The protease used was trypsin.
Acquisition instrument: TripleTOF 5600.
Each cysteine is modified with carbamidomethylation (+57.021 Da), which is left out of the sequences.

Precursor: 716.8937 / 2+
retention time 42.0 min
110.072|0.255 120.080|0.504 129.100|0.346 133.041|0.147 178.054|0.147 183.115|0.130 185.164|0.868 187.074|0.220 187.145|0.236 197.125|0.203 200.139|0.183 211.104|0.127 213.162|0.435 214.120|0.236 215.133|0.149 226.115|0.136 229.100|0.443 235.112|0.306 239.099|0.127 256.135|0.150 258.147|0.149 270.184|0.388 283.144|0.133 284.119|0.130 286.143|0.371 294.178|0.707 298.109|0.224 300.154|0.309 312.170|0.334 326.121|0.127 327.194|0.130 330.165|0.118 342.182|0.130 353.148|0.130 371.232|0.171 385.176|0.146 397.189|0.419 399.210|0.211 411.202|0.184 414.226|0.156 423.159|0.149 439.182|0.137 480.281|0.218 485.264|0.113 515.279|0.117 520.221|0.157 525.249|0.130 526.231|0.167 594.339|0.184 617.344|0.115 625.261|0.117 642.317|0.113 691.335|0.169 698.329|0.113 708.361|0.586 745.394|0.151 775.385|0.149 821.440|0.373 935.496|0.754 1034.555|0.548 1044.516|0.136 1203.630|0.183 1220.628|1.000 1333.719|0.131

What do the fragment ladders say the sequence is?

The precursor, m/z 716.8937 with charge state 2+, has neutral mass 1431.773 Da.

y series, read from the C-terminus, beginning at water plus a proton (19.018):
y2 294.178: +275.160 = a gap (could be F + K, in either order)
y4 480.281: +186.103 = a gap (could be S + V, in either order)
y6 708.361: +228.080 = a gap (could be M + P, or N + N, in either order)
y7 821.440: +113.079 = L/I
y8 935.496: +114.056 = N
y9 1034.555: +99.059 = V
y ion 1220.628: +186.073 = a gap (could be W, or A + D, or E + G, in either order)
y ion 1333.719: +113.091 = L/I
MH+ exceeds the last y ion by 99.06, corresponding to V

Series: b; read from: N-terminus; start: a proton (1.007):
b2 213.162: +212.155 = a gap (could be L/I + V, in either order)
b3 270.184: +57.022 = G

Given the precursor mass, the b ion at 270.184 and the y ion at 1034.555 break bonds that are 129.05 apart: E

Combined: VLGEVNL[228.080][186.103][275.160]. These steps give only the mass of each gap. L = Leu or Ile.

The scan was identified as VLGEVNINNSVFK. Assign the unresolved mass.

The gap of 228.080 is NN, calculated 228.086.
The gap of 186.103 is SV, calculated 186.100.
The gap of 275.160 is FK, calculated 275.163.
Total: 1431.772 Da calculated, 1431.773 Da from the precursor.

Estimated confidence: 99%
Matched peaks: 1220.628 y11, 185.164 a2, 935.496 y8, 294.178 y2, 708.361 y6, 1034.555 y9, 120.080 imm(F), 213.162 b2, 270.184 b3, 821.440 y7, 300.154 int LGE, 214.120 int VN, 480.281 y4, 691.335 y6-NH3, 1333.719 y12